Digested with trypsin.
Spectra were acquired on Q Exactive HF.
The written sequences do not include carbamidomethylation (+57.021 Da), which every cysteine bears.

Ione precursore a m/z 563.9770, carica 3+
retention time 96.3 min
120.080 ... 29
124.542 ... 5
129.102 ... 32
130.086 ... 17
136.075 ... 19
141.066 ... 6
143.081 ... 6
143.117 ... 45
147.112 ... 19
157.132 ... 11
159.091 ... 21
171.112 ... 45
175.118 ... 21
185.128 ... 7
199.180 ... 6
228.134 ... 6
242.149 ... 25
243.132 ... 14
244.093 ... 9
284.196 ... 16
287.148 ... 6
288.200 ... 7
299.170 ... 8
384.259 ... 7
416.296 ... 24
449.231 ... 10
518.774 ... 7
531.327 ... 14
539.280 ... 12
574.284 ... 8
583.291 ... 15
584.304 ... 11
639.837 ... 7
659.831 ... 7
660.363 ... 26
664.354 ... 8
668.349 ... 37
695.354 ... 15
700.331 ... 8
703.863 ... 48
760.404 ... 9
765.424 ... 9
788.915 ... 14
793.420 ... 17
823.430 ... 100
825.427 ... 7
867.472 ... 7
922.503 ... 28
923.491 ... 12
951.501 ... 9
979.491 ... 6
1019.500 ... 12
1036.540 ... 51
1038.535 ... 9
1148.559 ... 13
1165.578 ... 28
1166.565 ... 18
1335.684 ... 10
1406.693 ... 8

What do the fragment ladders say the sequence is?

The neutral mass calculated from the precursor m/z 563.9770 and charge 3+ is 1688.909 Da.

y-ion series, C-terminus onward, starting at 19.018 (water plus a proton):
y1 175.118: +156.100 = R
y2 288.200: +113.082 = L/I
y3 416.296: +128.096 = K
y4 531.327: +115.031 = D
y5 660.363: +129.036 = E
y6 823.430: +163.067 = Y
y7 922.503: +99.073 = V
y8 1036.540: +114.037 = N
y9 1165.578: +129.038 = E
y11 1335.684: +170.106 = a mass that would fit A + V, or G + L/I
What remains between the final y ion and the whole peptide (MH+)? 354.23 = a gap, left open

Reading the b ions from the N-terminus, with a proton (1.007) as the start:
b2 171.112: +170.105 = a mass that would fit A + V, or G + L/I
b3 284.196: +113.084 = L/I

Between the cleavages of b 284.196 and y 1335.684, by the precursor mass: 71.04 = A

Sequence with mass gaps: [gap 170.105]LA[gap 170.106]ENVYEDKLR. L is written for L/I.

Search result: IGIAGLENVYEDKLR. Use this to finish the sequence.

The gap of 170.105 is IG, calculated 170.106.
The gap of 170.106 is GL, calculated 170.106.
Peptide mass: 1688.910 Da (calculated).

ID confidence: 99%
Annotation: [(136.075, "imm Y"), (143.117, "a2"), (157.132, "IA-28 internal"), (171.112, "b2"), (175.118, "y1"), (185.128, "IA internal"), (242.149, "GIA internal"), (243.132, "LE internal"), (244.093, "EN internal"), (284.196, "b3"), (288.200, "y2"), (299.170, "GIAG internal"), (416.296, "y3"), (518.774, "y8^2"), (531.327, "y4"), (574.284, "y9-18^2"), (583.291, "y9^2"), (639.837, "y10^2"), (659.831, "y11-17^2"), (660.363, "y5"), (668.349, "y11^2"), (695.354, "y12-17^2"), (703.863, "y12^2"), (760.404, "y13^2"), (788.915, "y14^2"), (823.430, "y6"), (922.503, "y7"), (1019.500, "y8-17"), (1036.540, "y8"), (1148.559, "y9-17"), (1165.578, "y9"), (1335.684, "y11")]